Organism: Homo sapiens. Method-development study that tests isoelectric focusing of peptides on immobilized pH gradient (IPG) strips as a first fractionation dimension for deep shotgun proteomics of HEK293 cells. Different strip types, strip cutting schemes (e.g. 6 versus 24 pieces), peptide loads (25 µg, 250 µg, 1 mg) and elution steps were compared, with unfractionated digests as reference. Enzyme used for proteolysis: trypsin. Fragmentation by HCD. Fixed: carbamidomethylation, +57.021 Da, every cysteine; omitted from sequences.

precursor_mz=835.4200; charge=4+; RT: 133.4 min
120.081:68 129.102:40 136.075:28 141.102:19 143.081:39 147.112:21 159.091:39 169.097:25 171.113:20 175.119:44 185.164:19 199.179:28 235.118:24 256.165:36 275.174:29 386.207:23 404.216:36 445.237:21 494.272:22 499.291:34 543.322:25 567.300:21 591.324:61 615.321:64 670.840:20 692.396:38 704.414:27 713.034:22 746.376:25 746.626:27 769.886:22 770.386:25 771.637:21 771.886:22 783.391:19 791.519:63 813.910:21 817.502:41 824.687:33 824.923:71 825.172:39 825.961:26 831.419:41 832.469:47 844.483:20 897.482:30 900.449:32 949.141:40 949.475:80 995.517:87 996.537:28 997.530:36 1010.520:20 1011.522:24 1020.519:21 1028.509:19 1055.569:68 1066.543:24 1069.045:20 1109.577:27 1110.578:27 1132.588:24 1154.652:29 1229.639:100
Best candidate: [Carbamyl]-VLTHFFEREPPAASWAVQPHYQLPTAFR
Estimated confidence: 0.99
PTMs: carbamylation on the N-terminus
Formula: C157H224N42O40
Calculated mass: 3337.6785 Da
Error: -8.3 ppm
Bonds covered: 15 of 27
From protein: Xaa-Arg dipeptidase (PM20D2, Q8IYS1)
Residues: 61-88
Taxon: Homo sapiens
Precursor neutral mass: 3337.651 Da
Order not shown by the fragments: F5-E9, P11-A13, S14-Q18, T25-F27
Fragment ions:
120.081 68 imm(F)
129.102 40 unassigned
136.075 28 imm(Y)
141.102 19 internal PA-28
143.081 39 b1
147.112 21 unassigned
159.091 39 imm(W)
169.097 25 internal PA
171.113 20 internal AV
175.119 44 y1
185.164 19 unassigned
199.179 28 unassigned
235.118 24 internal PH
256.165 36 b2
275.174 29 unassigned
386.207 23 unassigned
404.216 36 unassigned
445.237 21 unassigned
494.272 22 b4
499.291 34 unassigned
543.322 25 unassigned
567.300 21 unassigned
591.324 61 y5
615.321 64 y10^2
670.840 20 y11-17^2
692.396 38 unassigned
704.414 27 y6
713.034 22 y19^3
746.376 25 y25^4
746.626 27 y25^4+i
769.886 22 b13^2
770.386 25 b6-18
771.637 21 y26^4
771.886 22 y26^4+i
783.391 19 unassigned
791.519 63 unassigned
813.910 21 unassigned
817.502 41 unassigned
824.687 33 unassigned
824.923 71 unassigned
825.172 39 unassigned
825.961 26 unassigned
831.419 41 unassigned
832.469 47 y7
844.483 20 unassigned
897.482 30 unassigned
900.449 32 unassigned
949.141 40 b24^3
949.475 80 b24^3+i
995.517 87 y8
996.537 28 unassigned
997.530 36 unassigned
1010.520 20 unassigned
1011.522 24 y18-18^2
1020.519 21 y18^2
1028.509 19 y26^3
1055.569 68 unassigned
1066.543 24 unassigned
1069.045 20 y19^2
1109.577 27 unassigned
1110.578 27 unassigned
1132.588 24 y9
1154.652 29 unassigned
1229.639 100 y10